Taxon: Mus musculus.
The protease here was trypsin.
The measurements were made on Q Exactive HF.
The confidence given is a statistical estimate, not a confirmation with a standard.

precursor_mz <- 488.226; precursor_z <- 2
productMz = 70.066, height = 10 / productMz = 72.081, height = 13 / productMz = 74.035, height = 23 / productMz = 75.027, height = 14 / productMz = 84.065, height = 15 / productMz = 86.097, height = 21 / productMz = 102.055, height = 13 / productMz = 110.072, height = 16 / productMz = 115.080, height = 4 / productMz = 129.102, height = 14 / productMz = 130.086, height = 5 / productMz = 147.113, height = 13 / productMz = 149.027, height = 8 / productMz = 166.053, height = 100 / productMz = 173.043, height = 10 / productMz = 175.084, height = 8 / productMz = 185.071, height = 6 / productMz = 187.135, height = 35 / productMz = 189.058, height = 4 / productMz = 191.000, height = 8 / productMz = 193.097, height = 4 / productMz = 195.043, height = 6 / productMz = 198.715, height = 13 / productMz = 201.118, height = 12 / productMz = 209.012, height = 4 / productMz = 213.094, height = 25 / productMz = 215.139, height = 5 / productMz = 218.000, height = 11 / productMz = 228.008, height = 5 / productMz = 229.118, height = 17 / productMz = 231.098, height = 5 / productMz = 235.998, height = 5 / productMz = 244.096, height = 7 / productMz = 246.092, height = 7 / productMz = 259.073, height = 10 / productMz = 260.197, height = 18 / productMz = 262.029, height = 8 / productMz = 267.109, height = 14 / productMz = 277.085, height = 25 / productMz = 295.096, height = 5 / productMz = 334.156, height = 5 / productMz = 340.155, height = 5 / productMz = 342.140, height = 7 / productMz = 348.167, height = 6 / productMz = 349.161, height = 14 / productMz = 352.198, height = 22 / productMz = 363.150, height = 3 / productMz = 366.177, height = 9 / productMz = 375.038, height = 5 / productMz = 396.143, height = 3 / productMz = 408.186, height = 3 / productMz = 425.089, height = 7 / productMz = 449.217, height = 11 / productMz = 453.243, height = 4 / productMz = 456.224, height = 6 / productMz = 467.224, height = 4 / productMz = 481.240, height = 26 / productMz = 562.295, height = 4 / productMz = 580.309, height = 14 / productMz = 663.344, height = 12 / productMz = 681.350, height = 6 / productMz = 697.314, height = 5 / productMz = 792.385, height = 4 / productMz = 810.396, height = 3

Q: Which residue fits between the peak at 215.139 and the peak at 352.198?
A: Delta = 137.059; match: histidine (H) (residue mass 137.059).

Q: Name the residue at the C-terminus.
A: M = methionine.

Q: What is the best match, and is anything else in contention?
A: {"TIHEVTEM[Oxidation]": "99%"}

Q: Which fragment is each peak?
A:
166.053: y(1)
295.096: y(2)
396.143: y(3)
215.139: b(2)
352.198: b(3)
481.240: b(4)
580.309: b(5)
681.350: b(6)
810.396: b(7)
231.098: y(2)-CH4SO
277.085: y(2)-H2O
697.314: y(6)-CH4SO
562.295: b(5)-H2O
663.344: b(6)-H2O
792.385: b(7)-H2O
453.243: a(4)
456.224: prec-CH4SO++
348.167: internal HEV-H2O
366.177: internal HEV
467.224: internal HEVT
72.081: V immonium
86.097: L/I immonium
102.055: E immonium
110.072: H immonium

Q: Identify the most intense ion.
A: m/z 166.053 is y(1): the last residue (M), charge 1+.

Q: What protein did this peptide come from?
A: Epiplakin (Eppk1, Q8R0W0), residues 2729 to 2736.